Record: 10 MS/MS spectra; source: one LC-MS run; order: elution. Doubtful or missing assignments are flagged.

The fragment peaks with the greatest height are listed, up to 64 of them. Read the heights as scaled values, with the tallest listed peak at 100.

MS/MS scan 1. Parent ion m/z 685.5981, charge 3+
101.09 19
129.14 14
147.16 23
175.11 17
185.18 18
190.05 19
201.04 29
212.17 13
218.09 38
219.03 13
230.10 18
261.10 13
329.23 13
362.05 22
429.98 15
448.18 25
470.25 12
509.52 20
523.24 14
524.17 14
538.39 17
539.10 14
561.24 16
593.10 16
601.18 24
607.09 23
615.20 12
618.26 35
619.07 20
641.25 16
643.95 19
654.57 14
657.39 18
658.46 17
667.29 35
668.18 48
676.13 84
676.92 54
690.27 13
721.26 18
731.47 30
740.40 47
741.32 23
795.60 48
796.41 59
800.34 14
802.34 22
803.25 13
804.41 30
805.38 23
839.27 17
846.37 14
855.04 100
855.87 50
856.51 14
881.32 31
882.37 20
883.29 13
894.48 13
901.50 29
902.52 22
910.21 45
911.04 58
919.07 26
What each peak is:
855.04	y13(2+)
676.13	y10(2+)
740.40	y11(2+)
218.09	b2
618.26	y9(2+)
667.29	b11(2+)
881.32	y6
804.41	y12(2+)
919.07	y14(2+)
448.18	y3
882.37	y6 13C
190.05	a2
721.26	y5
538.39	y8(2+)
175.11	y1
561.24	y4
Top candidate: GC[+57.0215]QTQEDC[+57.0215]GHC[+57.0215]C[+57.0215]IC[+57.0215]LR picked at isotope +1
Confidence: very strong, 99%
Runners-up: none found
Calculated monoisotopic mass: 2052.7693 Da
Explained intensity: 34%
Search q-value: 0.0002
Protein match: Methyl-CpG-binding domain protein 1 (Mbd1, Q9Z2E2)
Organism: Mus musculus

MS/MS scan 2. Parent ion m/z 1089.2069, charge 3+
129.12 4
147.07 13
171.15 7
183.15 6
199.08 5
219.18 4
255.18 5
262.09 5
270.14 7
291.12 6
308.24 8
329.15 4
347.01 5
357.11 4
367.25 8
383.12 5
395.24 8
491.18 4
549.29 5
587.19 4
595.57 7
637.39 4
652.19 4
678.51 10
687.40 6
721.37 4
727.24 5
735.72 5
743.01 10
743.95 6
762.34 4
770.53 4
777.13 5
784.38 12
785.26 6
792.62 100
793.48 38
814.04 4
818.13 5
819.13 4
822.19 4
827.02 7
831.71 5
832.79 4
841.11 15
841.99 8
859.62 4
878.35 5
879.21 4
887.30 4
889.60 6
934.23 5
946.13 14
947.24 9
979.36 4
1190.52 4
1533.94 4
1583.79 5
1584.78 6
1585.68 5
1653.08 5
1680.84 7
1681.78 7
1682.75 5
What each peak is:
792.62	y15(2+)
841.11	b17(2+)
946.13	y18(2+)
784.38	b16(2+)
678.51	b14-18(2+)
1681.78	b17 13C
171.15	a2
1680.84	b17
270.14	b3
889.60	b18(2+)
687.40	b14(2+)
1584.78	y15 13C
1583.79	y15
878.35	y8
199.08	b2
262.09	y2
357.11	b4
979.36	y9
Top candidate: TPASSSETARPSNSPPLPPSLPLTGTAEEESR picked at isotope +2
Confidence: strong, 90%
Runners-up: none found
Calculated monoisotopic mass: 3262.5953 Da
Explained intensity: 45%
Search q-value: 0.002
Protein match: Echinoderm microtubule-associated protein-like 4 (Eml4, Q3UMY5)
Organism: Mus musculus

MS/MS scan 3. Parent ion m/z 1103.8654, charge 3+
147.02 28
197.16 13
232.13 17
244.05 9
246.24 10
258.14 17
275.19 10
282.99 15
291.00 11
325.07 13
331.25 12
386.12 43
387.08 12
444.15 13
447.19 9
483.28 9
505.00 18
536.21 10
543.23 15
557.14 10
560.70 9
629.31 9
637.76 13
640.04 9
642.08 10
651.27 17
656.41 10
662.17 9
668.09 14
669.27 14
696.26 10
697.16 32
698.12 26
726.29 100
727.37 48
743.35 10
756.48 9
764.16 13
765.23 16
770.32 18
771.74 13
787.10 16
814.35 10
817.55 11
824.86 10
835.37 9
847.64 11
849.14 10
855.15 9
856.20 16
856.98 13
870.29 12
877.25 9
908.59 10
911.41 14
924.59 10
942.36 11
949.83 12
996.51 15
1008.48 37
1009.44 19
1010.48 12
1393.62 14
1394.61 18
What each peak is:
726.29	y7
727.37	y7 13C
1008.48	y10
697.16	y13(2+)
1009.44	y10 13C
232.13	y2
1393.62	y13
911.41	y9
637.76	b11(2+)
444.15	y4
325.07	b3-18
331.25	y3
629.31	y6
835.37	b7
Top candidate: VNEDTM[+15.9949]ELIRGPDGVC[+57.0215]IPC[+57.0215]QPGQPGQLVGR picked at isotope +1
Confidence: strong, 90%
Runners-up: none found
Calculated monoisotopic mass: 3307.5748 Da
Explained intensity: 35%
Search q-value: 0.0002
Protein match: Long-chain fatty acid transport protein 4 (Slc27a4, Q91VE0)
Organism: Mus musculus

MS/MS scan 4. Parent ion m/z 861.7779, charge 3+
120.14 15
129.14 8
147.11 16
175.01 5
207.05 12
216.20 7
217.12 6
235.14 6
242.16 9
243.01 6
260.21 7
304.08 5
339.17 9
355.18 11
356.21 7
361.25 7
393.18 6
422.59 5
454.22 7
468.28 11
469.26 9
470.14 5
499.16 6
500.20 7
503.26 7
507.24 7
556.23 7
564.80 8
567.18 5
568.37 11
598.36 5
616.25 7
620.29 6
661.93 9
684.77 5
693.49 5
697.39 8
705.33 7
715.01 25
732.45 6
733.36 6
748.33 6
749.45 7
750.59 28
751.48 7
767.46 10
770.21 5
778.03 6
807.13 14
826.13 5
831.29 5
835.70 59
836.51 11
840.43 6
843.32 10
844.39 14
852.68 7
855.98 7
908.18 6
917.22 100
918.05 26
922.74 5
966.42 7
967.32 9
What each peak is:
917.22	y19(2+)
835.70	y18(2+)
750.59	y16(2+)
715.01	y15(2+)
147.11	y1
120.14	imm. F
807.13	y17(2+)
207.05	a2
242.16	y2-18
564.80	y11(2+)
129.14	y1-18
361.25	y3
260.21	y2
503.26	y5
235.14	b2
733.36	b7-17
598.36	y6-18
Top candidate: FSSQSNVYGLAGGADGRGELLAATLK picked at isotope +1
Confidence: very strong, 98%
Runners-up: none found
Calculated monoisotopic mass: 2581.3136 Da
Explained intensity: 48%
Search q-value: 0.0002
Protein match: KICSTOR complex protein kaptin (Kptn, Q8VCX6)
Organism: Mus musculus

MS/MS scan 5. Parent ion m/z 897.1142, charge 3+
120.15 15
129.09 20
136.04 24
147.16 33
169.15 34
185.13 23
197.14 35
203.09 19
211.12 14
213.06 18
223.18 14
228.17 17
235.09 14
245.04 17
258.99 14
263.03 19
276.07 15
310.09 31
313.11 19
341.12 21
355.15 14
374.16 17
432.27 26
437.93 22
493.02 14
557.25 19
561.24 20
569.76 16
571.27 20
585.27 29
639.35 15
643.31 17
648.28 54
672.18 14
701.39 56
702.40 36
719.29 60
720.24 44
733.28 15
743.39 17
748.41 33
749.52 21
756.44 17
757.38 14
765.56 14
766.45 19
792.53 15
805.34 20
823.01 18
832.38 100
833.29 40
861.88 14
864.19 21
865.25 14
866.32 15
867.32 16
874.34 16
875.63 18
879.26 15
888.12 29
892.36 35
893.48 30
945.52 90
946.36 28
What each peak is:
832.38	y8
945.52	y9
719.29	y7
648.28	y6
833.29	y8 13C
892.36	b8
147.16	y1
748.41	b6
585.27	b5
946.36	y9 13C
432.27	y4
136.04	imm. Y
341.12	b3
749.52	b6 13C
129.09	y1-18
561.24	y5
805.34	b7
313.11	a3
823.01	b14(2+)
643.31	b11(2+)
228.17	b2
874.34	b8-18
120.15	imm. F
276.07	y2
Top candidate: ARIPFYGSYTEM[+15.9949]DPVIIASEGVEK picked at isotope +1
Confidence: very strong, 98%
Runners-up: none found
Calculated monoisotopic mass: 2687.3153 Da
Explained intensity: 48%
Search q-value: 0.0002

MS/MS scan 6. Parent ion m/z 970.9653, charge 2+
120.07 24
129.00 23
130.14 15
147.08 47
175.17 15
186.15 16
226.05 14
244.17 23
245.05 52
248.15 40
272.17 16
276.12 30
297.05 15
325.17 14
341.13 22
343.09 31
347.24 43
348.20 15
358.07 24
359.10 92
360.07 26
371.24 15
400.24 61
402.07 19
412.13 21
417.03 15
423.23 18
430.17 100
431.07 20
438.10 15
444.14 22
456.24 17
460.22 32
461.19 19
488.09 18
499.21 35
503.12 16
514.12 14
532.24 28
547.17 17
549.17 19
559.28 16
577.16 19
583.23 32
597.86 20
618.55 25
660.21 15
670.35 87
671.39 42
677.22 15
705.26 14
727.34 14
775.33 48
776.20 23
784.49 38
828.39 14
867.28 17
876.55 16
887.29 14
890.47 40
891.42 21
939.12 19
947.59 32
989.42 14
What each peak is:
430.17	b4
359.10	b3
670.35	y6
245.05	b2
147.08	y1
347.24	y3
671.39	y6 13C
248.15	y2
784.49	y7
460.22	y4
947.59	y8
360.07	b3 13C
618.55	y11(2+)
120.07	imm. F
129.00	y1-18
341.13	b3-18
412.13	b4-18
431.07	b4 13C
577.16	b5
402.07	a4
549.17	a5
559.28	b5-18
677.22	a7
705.26	b7
Top candidate: DENAFGAC[+57.0215]GAYNPLLVTK picked at isotope +1
Confidence: very strong, 99%
Runners-up: none found
Calculated monoisotopic mass: 1938.9146 Da
Explained intensity: 51%
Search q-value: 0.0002
Protein match: RNA helicase Mov10l1 (Mov10l1, Q99MV5)
Organism: Mus musculus

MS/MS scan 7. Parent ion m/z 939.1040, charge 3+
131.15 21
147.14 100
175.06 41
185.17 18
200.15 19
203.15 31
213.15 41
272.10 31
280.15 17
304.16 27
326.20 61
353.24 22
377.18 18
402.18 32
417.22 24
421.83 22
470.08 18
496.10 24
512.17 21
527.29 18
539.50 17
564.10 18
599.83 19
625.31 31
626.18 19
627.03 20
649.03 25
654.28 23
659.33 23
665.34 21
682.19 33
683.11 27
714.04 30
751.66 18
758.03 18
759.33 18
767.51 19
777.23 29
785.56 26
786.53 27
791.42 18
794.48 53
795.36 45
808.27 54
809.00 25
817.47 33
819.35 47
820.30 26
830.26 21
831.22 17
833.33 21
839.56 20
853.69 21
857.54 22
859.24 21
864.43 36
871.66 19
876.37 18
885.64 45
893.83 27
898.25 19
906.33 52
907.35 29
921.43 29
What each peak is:
794.48	y13(2+)
906.33	y7
819.35	y6
175.06	y1
682.19	b6
907.35	y7 13C
304.16	y2
820.30	y6 13C
417.22	y3
659.33	y5
833.33	b15(2+)
Top candidate: GLPDLWIC[+57.0215]ASNPNNLENSC[+57.0215]NQIER picked at isotope +1
Confidence: strong, 90%
Runners-up: none found
Calculated monoisotopic mass: 2813.2861 Da
Explained intensity: 21%
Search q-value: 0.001
Protein match: MORC family CW-type zinc finger protein 1 (Morc1, Q9WVL5)
Organism: Mus musculus

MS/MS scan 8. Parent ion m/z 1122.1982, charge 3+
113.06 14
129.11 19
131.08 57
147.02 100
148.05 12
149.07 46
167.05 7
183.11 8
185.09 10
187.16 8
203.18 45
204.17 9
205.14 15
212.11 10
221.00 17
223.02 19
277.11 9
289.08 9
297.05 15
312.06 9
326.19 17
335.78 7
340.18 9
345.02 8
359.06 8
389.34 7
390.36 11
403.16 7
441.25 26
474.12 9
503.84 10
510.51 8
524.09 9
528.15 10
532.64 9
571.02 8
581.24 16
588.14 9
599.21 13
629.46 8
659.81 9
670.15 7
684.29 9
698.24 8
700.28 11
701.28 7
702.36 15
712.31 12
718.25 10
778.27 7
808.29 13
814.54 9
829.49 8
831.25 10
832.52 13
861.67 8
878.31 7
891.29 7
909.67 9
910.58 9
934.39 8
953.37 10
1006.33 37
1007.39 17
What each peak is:
1006.33	y9
1007.39	y9 13C
702.36	b7
390.36	y4
503.84	y9(2+)
831.25	b8
684.29	b7-18
289.08	y3
183.11	a2
861.67	y16(2+)
878.31	b17(2+)
778.27	y7
891.29	y8-18
Top candidate: LPGTM[+15.9949]SVESEQLTGVPLDDSAITPMC[+57.0215]EVTGGR picked at isotope +1
Confidence: weak, 55%
Runners-up: LP[+15.9949]GTMSVESEQLTGVPLDDSAITPMC[+57.0215]EVTGGR picked at isotope +1 - very weak, 15%

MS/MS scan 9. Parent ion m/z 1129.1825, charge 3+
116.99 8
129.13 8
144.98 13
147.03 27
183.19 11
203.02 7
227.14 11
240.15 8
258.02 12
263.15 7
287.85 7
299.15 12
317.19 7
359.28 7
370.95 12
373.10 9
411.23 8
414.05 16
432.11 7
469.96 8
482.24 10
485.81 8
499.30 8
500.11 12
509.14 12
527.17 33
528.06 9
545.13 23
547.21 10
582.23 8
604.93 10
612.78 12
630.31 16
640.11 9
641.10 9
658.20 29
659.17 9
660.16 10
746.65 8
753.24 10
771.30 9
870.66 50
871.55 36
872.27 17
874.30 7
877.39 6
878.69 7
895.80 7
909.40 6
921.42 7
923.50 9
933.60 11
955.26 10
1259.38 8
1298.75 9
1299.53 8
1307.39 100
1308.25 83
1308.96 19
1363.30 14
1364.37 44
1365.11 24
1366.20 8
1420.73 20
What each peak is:
1307.39	y23(2+)
870.66	y15(2+)
527.17	b6-18
658.20	b7
545.13	b6
630.31	a7
414.05	b5-18
144.98	a2
753.24	b8-18
547.21	y9(2+)
528.06	b6-18 13C
771.30	b8
659.17	b7 13C
359.28	y3
432.11	b5
317.19	a4
287.85	b3
909.40	y24(3+)
Top candidate: DGDGSLILPSEDAVC[+57.0215]DC[+57.0215]SAQSLASC[+57.0215]FIRPSR picked at isotope +2
Confidence: strong, 85%
Runners-up: none found
Calculated monoisotopic mass: 3382.5228 Da
Explained intensity: 37%
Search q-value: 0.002
Protein match: Microtubule cross-linking factor 2 (Mtcl2, E1U8D0)
Organism: Mus musculus

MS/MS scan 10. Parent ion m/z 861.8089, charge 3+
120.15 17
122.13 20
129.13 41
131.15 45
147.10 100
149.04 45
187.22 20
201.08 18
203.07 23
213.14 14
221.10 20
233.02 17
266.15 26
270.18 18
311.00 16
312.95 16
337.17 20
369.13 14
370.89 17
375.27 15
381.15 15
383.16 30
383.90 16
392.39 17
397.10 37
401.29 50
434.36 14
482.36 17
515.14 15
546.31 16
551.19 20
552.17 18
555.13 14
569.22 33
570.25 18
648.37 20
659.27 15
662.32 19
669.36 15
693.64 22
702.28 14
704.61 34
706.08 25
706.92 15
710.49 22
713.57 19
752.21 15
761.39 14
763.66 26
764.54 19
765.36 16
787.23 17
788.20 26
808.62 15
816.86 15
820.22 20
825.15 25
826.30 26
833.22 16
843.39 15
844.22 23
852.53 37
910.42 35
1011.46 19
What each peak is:
401.29	y4
852.53	y9
910.42	b9
704.61	b14(2+)
569.22	y6
710.49	b7
1011.46	b10
233.02	y2
Top candidate: KPSPTQAAETPALDLPLPSVPAPATL picked at isotope +1
Confidence: strong, 90%
Runners-up: none found
Calculated monoisotopic mass: 2581.4003 Da
Explained intensity: 17%
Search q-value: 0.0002
Protein match: Negative elongation factor B (Nelfb, Q8C4Y3)
Organism: Mus musculus

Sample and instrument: The sample material stems from Mus musculus. The study asks how the piRNA-guided protein MIWI2 directs de novo DNA methylation of young transposable elements in male foetal germ cells. Anti-HA affinity purifications from foetal testes of mice carrying HA-tagged SPOCD1 were compared with the same purification from wild-type testes to find SPOCD1-associated proteins, with lysates treated with benzonase. The proteins were cleaved with trypsin. Recorded with HCD fragmentation (instrument: Orbitrap Fusion Lumos). Low-resolution MS/MS; allow 0.5 m/z on fragment masses.